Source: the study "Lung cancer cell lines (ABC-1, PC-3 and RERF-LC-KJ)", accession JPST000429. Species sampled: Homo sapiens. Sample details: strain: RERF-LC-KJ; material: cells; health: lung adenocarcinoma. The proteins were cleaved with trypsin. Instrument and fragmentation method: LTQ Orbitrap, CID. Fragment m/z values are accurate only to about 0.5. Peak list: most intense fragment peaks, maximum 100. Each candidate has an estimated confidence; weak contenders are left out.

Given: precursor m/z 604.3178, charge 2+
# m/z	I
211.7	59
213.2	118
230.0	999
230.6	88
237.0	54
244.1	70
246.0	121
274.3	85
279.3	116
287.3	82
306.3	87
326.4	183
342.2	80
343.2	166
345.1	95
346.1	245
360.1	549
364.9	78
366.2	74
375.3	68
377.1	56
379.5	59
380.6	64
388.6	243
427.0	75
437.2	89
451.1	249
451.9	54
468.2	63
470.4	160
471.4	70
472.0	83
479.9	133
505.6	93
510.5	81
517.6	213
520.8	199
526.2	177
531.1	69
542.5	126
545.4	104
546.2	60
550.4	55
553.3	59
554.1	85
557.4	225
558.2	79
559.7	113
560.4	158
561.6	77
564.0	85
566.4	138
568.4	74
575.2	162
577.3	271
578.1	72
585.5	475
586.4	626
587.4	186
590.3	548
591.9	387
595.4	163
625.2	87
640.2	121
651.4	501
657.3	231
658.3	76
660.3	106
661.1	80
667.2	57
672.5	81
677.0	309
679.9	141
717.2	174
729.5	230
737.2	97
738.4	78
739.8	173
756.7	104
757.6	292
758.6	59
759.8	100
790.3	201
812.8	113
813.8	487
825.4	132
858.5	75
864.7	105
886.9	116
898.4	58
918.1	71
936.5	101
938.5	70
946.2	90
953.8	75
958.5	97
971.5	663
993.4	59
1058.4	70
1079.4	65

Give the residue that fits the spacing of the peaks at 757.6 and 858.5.
The step is 100.9; threonine (T) has residue mass 101.0 and matches it.

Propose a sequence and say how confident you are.
ATPLSSTVTLSM
How sure: almost certain

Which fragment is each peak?
971.5 -> b10, 651.4 -> y6, 757.6 -> b8, 451.1 -> y4, 557.4 -> b6, 595.4 -> parent-H2O²⁺, 470.4 -> b5, 825.4 -> y8, 558.2 -> b6 M+1, 858.5 -> b9, 938.5 -> y9, 758.6 -> b8 M+1, 550.4 -> y5, 451.9 -> y4 M+1, 237.0 -> y2

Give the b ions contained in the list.
b5, b6, b8, b9 and b10.